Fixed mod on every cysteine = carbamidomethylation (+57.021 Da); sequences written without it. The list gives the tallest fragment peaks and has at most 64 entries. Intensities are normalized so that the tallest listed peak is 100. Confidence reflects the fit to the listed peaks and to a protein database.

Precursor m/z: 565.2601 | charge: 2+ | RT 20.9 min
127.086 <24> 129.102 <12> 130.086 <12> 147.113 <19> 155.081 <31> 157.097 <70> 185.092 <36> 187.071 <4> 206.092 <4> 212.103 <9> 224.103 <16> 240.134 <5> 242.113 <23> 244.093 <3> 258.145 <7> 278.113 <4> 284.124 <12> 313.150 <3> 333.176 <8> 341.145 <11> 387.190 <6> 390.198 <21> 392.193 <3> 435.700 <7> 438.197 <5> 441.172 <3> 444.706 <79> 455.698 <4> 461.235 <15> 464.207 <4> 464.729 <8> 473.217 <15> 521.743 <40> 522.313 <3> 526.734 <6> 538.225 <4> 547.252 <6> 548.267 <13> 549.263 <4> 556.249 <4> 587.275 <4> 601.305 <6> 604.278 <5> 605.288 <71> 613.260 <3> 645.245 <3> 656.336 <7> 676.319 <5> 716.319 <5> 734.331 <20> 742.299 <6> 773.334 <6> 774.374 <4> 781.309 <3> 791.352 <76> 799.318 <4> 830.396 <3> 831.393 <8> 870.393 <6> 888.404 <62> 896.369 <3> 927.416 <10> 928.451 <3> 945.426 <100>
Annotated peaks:
| m/z | ion |
|---|---|
| 147.113 | y1 +K |
| 333.176 | y3 +GE |
| 390.198 | y4 +G |
| 461.235 | y5 +A |
| 548.267 | y6 +S |
| 605.288 | y7 +G |
| 734.331 | y8 +E |
| 791.352 | y9 +G |
| 888.404 | y10 +P |
| 444.706 | y10^2+ |
| 945.426 | y11 +G |
| 473.217 | y11^2+ |
| 521.743 | y12^2+ +P |
| 185.092 | b2 +SP |
| 242.113 | b3 +G |
| 129.102 | y1-H2O |
| 130.086 | y1-NH3 |
| 258.145 | y2-H2O |
| 587.275 | y7-H2O |
| 716.319 | y8-H2O |
| 773.334 | y9-H2O |
| 870.393 | y10-H2O |
| 435.700 | y10-H2O^2+ |
| 927.416 | y11-H2O |
| 464.207 | y11-H2O^2+ |
| 224.103 | b3-H2O |
| 157.097 | a2 |
| 556.249 | prec-H2O^2+ |
| 127.086 | internal PG-CO |
| 155.081 | internal PG |
| 187.071 | internal GE |
| 212.103 | internal GPG |
| 244.093 | internal GEG |
| 284.124 | internal PGE |
| 341.145 | internal GPGE |
| 438.197 | internal PGPGE |
Top hit: SPGPGEGSAGGEK
Confidence: 0.99
Competing matches: none
Molecular formula: C45H72N14O20
Precursor mass error: +0.8 ppm
Matched intensity: 87%
Bonds covered: 11 of 12
Taxon: Homo sapiens

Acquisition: The specimen is from Homo sapiens. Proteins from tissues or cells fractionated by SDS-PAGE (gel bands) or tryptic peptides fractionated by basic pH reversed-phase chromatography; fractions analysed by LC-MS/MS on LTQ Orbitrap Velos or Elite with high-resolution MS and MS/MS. Sample details: clinical group: histologically normal; time: fetal; material: brain; extract: basic reversed-phase peptide fractionation; method: basic reversed-phase fractionation, LTQ Orbitrap Elite; fraction: 16. Frag. method: HCD.